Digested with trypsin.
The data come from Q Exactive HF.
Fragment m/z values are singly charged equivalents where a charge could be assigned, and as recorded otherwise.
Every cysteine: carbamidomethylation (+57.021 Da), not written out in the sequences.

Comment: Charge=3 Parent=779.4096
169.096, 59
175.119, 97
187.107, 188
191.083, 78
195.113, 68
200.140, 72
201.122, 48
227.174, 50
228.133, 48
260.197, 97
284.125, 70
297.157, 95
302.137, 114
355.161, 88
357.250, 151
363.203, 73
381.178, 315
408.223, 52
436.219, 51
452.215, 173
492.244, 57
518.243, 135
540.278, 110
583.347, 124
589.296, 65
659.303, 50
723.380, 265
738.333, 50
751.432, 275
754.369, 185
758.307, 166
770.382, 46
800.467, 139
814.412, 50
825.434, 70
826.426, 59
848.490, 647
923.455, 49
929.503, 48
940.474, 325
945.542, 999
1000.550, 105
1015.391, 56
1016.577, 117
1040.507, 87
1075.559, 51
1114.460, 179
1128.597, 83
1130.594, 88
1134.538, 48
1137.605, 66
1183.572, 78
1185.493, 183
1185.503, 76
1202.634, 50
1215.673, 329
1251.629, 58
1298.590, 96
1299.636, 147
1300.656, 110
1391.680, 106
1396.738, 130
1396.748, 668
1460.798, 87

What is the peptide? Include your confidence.
SVDVDKPAQPPADAPPPAPEPIK
Certainty: near certain

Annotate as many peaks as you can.
169.096 -> b2-H2O, 187.107 -> b2, 195.113 -> int. PP, 260.197 -> y2, 284.125 -> b3-H2O, 297.157 -> int. PAQ, 302.137 -> b3, 355.161 -> int. PADA, 357.250 -> y3, 363.203 -> int. APPP, 381.178 -> int. PPAD, 452.215 -> int. PPADA, 492.244 -> int. PPAPE, 583.347 -> y5, 589.296 -> int. PPPAPE, 751.432 -> y7, 848.490 -> y8, 923.455 -> b9-NH3, 940.474 -> b9, 945.542 -> y9, 1016.577 -> y10, 1075.559 -> y21 2+, 1202.634 -> y12, 1391.680 -> b14, 1396.748 -> y14

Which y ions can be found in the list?
y2, y3, y5, y7, y8, y9, y10, y12, y14 and y21.

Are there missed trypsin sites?
It has none.

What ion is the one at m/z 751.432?
The peak at m/z 751.432 belongs to y7, i.e. the last 7 residues (PAPEPIK), charge 1+.